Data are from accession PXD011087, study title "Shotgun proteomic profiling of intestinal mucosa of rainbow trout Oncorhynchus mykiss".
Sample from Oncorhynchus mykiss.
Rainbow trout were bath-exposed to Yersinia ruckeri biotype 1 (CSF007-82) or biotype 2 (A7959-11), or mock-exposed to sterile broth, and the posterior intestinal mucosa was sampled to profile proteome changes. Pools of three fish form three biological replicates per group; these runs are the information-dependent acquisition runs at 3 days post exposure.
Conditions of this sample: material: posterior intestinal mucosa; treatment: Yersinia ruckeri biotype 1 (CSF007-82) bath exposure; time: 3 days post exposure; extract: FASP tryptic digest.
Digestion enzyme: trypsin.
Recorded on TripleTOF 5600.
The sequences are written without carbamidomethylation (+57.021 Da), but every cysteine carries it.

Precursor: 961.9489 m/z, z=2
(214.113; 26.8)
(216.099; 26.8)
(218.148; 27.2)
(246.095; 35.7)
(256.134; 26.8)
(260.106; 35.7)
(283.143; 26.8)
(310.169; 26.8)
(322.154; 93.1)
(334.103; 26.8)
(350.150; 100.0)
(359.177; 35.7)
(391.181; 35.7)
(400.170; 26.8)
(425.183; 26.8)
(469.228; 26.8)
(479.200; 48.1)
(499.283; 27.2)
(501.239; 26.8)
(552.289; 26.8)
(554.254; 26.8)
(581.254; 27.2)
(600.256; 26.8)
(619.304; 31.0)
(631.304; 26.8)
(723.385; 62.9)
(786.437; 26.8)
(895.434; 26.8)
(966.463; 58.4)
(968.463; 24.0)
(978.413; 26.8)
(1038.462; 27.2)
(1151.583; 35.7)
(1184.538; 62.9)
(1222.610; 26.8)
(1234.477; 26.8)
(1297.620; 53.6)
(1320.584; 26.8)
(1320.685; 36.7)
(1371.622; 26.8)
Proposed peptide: YWEFIYEDSMDLIAK (probable, 90%)
Theoretical neutral mass: 1921.8808 Da | Backbone bonds with an ion: 5 of 14 | Precursor neutral mass: 1921.883 Da
Peak identities: 218.15 (y2) | 322.15 (a2) | 334.10 (internal-DSM) | 350.15 (b2) | 479.20 (b3) | 1184.54 (y10) | 1297.62 (y11)